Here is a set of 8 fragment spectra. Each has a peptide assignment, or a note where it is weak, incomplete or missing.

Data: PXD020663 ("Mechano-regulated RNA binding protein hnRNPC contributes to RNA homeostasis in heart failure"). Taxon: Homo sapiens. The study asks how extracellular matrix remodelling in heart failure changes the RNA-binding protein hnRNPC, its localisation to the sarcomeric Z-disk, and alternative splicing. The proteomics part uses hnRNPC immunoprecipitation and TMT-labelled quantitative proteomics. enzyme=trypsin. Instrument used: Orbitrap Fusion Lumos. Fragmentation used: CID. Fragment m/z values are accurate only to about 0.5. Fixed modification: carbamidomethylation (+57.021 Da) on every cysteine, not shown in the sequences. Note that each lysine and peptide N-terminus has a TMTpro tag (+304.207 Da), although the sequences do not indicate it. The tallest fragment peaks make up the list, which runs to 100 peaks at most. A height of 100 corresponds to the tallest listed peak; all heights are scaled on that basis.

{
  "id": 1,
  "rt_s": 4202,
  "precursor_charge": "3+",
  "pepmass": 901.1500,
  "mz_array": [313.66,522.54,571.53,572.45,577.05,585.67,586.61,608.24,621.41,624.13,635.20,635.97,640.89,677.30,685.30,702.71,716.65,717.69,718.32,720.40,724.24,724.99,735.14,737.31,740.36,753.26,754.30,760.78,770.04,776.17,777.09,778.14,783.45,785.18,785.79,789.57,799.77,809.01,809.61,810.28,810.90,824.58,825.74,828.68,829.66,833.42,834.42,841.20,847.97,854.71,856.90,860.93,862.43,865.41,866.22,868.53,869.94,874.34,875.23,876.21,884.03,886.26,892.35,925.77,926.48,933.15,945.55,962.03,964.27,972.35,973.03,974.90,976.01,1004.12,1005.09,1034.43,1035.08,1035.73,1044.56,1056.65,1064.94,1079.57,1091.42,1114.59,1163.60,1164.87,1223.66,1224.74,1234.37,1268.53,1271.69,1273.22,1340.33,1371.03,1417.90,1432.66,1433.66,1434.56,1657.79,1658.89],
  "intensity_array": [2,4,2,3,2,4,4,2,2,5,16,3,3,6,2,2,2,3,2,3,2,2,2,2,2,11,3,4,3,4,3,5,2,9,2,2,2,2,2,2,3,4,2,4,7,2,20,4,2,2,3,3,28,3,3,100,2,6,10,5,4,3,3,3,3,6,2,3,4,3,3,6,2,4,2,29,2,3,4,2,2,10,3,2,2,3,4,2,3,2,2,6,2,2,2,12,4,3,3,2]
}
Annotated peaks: y7 at 753.26, y10 at 1034.43, y11 at 1163.60, y14 at 1432.66, y16 at 1657.79, y19++ at 1004.12, b6 at 1044.56, b12++ at 834.42, b3-H2O at 677.30, b5-H3PO4 at 875.23, b9-H3PO4 at 1268.53, b12-H3PO4++ at 785.18, b15-H3PO4++ at 925.77, b8++ or b9-H3PO4++ at 635.20, precursor-H3PO4+++ at 868.53, y7 iso1 at 754.30, y14 iso1 at 1433.66, y16 iso1 at 1658.89
Proposed peptide: RFST(ph)PAPQPTAEPLAPTVLAPR
Certainty: likely, 70%
Lower-ranked matches: RFS(ph)TPAPQPTAEPLAPTVLAPR - long shot, 30%
Positional isomers that this scan does not fully resolve.

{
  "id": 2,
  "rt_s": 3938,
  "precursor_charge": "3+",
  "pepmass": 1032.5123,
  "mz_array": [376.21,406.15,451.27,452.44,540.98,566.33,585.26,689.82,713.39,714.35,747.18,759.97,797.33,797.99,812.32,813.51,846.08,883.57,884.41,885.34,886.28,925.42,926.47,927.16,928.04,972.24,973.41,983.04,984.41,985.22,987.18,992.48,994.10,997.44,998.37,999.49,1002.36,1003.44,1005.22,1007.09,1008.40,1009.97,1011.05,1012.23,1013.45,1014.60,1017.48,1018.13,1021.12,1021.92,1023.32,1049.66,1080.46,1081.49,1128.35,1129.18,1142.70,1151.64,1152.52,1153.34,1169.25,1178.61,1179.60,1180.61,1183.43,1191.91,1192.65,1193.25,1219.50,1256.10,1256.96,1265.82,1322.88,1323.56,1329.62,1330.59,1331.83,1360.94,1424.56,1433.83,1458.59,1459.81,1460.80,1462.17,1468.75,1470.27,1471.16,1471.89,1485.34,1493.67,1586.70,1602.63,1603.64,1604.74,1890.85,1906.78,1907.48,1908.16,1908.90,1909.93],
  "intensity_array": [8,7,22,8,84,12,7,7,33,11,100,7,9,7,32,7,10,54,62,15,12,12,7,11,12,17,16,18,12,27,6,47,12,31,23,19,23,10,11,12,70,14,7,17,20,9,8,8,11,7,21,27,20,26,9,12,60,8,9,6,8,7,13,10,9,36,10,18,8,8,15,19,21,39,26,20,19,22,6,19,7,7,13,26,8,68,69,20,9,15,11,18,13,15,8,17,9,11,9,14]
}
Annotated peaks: y1 at 451.27, y2 at 566.33, y3 at 713.39, y4 at 812.32, y8 at 1329.62, y11 at 1602.63, y15++ at 1008.40, b1 at 376.21, b8 at 1080.46, b8++ at 540.98, b9 at 1151.64, b11++ at 689.82, b12++ at 747.18, b15++ at 883.57, b16++ at 927.16, b17++ at 984.41, b20++ at 1191.91, b22++ at 1322.88, b21-H2O++ at 1256.10, b13++ or b5 at 797.33, y1 iso1 at 452.44, y3 iso1 at 714.35, y4 iso1 at 813.51, y8 iso1 at 1330.59, y11 iso1 at 1603.64
Proposed peptide: APARPAPDAPEDTGDSDEWVFDK at M+1
Certainty: long shot, 30%
Lower-ranked matches: APAR(cit)PAPDAPEDTGDSDEWVFDK - long shot, 5%; anything else - likely, 65%
Either deamidation, or the instrument picked a heavier isotope.

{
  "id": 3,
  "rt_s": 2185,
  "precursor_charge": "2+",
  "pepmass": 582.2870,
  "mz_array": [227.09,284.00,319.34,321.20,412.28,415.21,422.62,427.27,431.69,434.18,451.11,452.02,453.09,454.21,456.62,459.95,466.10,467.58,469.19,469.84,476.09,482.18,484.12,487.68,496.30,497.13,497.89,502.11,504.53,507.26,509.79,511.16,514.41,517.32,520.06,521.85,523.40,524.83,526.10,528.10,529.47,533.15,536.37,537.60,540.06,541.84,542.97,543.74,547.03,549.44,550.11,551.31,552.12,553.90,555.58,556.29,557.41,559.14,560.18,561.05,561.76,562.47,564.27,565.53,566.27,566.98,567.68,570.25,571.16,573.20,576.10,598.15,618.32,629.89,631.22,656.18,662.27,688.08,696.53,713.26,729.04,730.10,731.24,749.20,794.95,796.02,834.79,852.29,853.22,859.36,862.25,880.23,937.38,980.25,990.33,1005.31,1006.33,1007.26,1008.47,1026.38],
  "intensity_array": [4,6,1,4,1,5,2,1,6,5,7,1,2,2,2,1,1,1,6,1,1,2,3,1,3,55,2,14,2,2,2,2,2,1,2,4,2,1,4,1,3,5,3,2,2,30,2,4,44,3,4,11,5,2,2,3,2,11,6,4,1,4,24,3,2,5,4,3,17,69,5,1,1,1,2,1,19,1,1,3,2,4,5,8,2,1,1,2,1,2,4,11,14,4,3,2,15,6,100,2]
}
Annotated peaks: y2 at 227.09, y3 at 284.00, y4 at 415.21, y5 at 502.11, y6 at 631.22, b1 at 434.18, b2 at 533.15, b3 at 662.27, b4 at 749.20, b5 at 880.23, b6 at 937.38, b7 at 1008.47, y5-H2O at 484.12, b4-H2O at 731.24, b5-H2O at 862.25, b7-H2O at 990.33, precursor-H2O++ at 573.20
Proposed peptide: EVESMGAH
Certainty: near certain, 99%
Lower-ranked matches: nothing close
Modified residues: only the fixed ones | Calculated monoisotopic mass: 1162.5613 Da | Precursor error: -1.6 ppm | Cleavage: one end was not made by the enzyme

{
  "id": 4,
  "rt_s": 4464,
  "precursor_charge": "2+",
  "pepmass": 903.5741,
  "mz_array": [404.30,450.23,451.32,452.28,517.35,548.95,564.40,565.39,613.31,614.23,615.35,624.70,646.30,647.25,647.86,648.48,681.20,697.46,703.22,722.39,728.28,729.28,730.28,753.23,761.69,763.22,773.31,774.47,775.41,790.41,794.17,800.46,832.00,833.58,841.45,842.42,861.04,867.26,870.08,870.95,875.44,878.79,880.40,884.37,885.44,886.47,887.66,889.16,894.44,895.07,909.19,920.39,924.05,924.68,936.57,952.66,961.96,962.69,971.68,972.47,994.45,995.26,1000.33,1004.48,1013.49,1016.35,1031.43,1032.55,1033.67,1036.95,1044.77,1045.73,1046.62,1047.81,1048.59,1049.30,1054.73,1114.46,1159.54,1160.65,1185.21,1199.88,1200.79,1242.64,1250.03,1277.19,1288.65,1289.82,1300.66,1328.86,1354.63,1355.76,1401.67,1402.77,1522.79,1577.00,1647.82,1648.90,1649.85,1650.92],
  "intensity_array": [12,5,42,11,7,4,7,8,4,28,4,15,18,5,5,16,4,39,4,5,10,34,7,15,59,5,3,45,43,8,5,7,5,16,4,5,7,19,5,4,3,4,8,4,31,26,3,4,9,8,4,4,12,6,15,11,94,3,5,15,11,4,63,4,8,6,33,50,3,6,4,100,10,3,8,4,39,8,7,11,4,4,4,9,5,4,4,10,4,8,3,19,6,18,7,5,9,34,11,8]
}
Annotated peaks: y1 at 451.32, y2 at 564.40, y4 at 774.47, y8 at 1160.65, y9 at 1289.82, y10 at 1402.77, b1 at 404.30, b2 at 517.35, b3 at 646.30, b5 at 790.41, b7 at 1032.55, b9 at 1242.64, b10 at 1355.76, b6-H2O at 885.44, precursor-H2O++ at 894.44, b3 iso1 at 647.25, b7 iso1 at 1033.67
Proposed peptide: VIEGSLQ(deam)PIIK
Certainty: likely, 70%
Lower-ranked matches: VIEGSLQPIIK at M+1 - long shot, 15%
Either deamidation, or the instrument picked a heavier isotope.

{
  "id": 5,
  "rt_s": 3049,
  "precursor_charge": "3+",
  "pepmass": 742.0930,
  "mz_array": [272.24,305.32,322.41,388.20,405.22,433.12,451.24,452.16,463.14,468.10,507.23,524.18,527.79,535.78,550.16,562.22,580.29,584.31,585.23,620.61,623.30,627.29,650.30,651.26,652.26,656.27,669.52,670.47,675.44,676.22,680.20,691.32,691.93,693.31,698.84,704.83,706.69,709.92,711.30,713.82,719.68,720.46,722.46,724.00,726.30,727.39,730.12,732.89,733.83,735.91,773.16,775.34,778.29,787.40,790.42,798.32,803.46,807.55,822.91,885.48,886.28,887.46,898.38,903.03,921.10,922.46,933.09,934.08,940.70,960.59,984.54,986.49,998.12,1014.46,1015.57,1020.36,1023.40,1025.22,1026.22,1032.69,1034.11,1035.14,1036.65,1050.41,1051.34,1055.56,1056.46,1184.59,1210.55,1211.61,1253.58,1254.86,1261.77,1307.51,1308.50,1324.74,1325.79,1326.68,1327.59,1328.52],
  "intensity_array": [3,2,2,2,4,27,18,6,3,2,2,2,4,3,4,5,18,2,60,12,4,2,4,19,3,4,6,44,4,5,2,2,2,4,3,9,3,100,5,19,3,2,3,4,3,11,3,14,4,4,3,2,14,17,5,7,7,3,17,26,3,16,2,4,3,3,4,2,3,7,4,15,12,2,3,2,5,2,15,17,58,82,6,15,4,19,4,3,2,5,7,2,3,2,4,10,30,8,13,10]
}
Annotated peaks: y1 at 451.24, y2 at 580.29, y3 at 651.26, y4 at 798.32, y5 at 885.48, y6 at 984.54, y7 at 1055.56, y9++ at 650.30, b6++ at 620.61, b7++ at 670.47, b8++ at 713.82, b9++ at 787.40, b10++ at 822.91, b11++ at 887.46, b8-H2O++ at 704.83, b9-H2O++ at 778.29, y1 iso1 at 452.16, y3 iso1 at 652.26, y5 iso1 at 886.28, y7 iso1 at 1056.46
Proposed peptide: STKEDAVSFAEK
Certainty: near certain, 99%
Lower-ranked matches: nothing close
Modified residues: only the fixed ones | Calculated monoisotopic mass: 2223.2568 Da | Precursor error: +0.1 ppm | Cleavage: one end was not made by the enzyme

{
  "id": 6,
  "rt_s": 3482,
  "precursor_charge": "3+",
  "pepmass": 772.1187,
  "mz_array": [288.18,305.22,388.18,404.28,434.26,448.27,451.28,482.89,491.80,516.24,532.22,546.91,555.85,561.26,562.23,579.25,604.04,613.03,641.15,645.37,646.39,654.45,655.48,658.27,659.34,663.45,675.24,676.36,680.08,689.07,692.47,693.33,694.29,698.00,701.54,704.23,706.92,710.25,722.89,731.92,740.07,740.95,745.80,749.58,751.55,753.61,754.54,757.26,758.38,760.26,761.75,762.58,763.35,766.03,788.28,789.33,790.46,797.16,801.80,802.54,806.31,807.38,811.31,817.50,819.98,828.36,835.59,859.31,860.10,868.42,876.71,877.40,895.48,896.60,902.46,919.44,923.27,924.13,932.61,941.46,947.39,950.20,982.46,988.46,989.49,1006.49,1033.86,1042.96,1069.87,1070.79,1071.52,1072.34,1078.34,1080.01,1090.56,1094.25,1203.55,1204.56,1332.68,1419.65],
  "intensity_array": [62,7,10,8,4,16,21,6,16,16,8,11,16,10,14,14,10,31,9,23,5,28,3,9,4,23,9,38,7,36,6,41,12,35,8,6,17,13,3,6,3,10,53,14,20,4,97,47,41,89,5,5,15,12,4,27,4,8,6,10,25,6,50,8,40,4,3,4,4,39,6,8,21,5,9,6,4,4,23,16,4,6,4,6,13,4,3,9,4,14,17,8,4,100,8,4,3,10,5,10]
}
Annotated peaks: y1 at 451.28, y2 at 579.25, y3 at 676.36, y4 at 789.33, y5 at 902.46, y6 at 989.49, y7 at 1090.56, y8 at 1204.56, y9 at 1332.68, y10 at 1419.65, y10++ at 710.25, y12++ at 835.59, b1 at 404.28, b2 at 532.22, b3 at 645.37, b5 at 895.48, b5++ at 448.27, b6 at 982.46, b6++ at 491.80, b7++ at 555.85, b8++ at 613.03, b9++ at 663.45, b10++ at 706.92, b11++ at 763.35, b12++ at 819.98, b13++ at 868.42, b14++ at 932.61, y1-NH3 at 434.26, y2-H2O at 561.26, b5-H2O at 877.40, b7-H2O++ at 546.91, b9-H2O++ at 654.45, b10-H2O++ at 698.00, b11-H2O++ at 754.54, precursor-H2O+++ at 766.03, b3 iso1 at 646.39, y4 iso1 at 790.46, b5 iso1 at 896.60
Proposed peptide: VQLLHSQNTSLIN(-nh3)QK
Certainty: likely, 70%
Lower-ranked matches: anything else - long shot, 30%

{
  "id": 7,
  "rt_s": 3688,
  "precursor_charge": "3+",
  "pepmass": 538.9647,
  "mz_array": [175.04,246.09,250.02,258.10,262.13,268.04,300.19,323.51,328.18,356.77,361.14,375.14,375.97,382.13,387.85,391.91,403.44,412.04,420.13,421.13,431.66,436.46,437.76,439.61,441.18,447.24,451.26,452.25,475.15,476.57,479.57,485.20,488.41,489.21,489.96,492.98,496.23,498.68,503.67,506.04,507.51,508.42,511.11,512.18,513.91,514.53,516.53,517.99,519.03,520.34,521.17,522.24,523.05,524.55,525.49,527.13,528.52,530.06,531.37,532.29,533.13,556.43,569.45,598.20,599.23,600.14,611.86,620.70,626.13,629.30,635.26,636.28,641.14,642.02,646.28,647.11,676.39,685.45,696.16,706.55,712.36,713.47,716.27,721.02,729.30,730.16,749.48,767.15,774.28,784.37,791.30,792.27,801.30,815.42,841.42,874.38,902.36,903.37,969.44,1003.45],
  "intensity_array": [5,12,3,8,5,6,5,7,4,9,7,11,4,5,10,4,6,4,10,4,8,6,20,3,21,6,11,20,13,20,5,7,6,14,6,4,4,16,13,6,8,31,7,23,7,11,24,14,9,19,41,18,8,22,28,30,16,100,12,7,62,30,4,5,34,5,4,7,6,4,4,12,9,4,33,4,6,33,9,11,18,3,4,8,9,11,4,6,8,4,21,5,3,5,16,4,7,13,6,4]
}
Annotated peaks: y1 at 175.04, y2 at 246.09, y3 at 375.14, y4 at 512.18, y5 at 599.23, y5++ at 300.19, y6 at 712.36, y6++ at 356.77, y7 at 841.42, y8 at 969.44, y8++ at 485.20, b1 at 420.13, b3 at 646.28, b4 at 774.28, b5 at 903.37, b5++ at 452.25, b6++ at 508.42, b9++ at 685.45, b10++ at 721.02, y3 iso1 at 375.97, y5 iso1 at 600.14, b3 iso1 at 647.11, y6 iso1 at 713.47
Proposed peptide: DLIQELSHEAR
Certainty: near certain, 99%
Lower-ranked matches: nothing close
Modified residues: only the fixed ones | Calculated monoisotopic mass: 1613.8698 Da | Precursor error: +1.5 ppm | Cleavage: one end was not made by the enzyme

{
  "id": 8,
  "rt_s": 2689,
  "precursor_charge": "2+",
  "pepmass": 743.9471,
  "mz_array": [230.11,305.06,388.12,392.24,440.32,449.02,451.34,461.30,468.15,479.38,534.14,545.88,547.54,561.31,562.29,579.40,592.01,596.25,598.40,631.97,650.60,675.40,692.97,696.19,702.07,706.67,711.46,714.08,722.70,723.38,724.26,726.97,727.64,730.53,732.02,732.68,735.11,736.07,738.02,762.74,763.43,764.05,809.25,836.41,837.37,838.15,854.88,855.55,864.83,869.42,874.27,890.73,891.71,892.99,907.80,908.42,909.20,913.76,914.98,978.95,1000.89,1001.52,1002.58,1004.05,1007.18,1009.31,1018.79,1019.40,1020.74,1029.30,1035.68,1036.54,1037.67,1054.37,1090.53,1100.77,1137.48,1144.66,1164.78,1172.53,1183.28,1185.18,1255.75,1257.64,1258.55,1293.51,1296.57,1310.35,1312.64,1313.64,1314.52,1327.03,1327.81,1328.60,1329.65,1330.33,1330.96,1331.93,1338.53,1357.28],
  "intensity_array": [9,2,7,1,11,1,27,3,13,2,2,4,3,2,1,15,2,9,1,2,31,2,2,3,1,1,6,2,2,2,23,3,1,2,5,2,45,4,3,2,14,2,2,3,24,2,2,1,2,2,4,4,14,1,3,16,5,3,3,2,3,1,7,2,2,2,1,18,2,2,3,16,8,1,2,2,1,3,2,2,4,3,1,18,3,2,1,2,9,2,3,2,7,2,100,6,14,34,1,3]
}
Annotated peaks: y1 at 451.34, y2 at 579.40, y3 at 650.60, y4 at 763.43, y5 at 891.71, b1 at 468.15, b2 at 596.25, b3 at 724.26, b4 at 837.37, b5 at 908.42, b6 at 1036.54, y2-H2O at 561.31, y6-NH3 at 1002.58, a1 at 440.32, a3 at 696.19, y6 or b6-NH3 at 1019.40, precursor-H2O++ at 735.11, b6 iso1 at 1037.67
Proposed peptide: YQQLAQK
Certainty: near certain, 99%
Lower-ranked matches: nothing close
Modified residues: only the fixed ones | Calculated monoisotopic mass: 1485.8801 Da | Precursor error: -0.3 ppm | Cleavage: one end was not made by the enzyme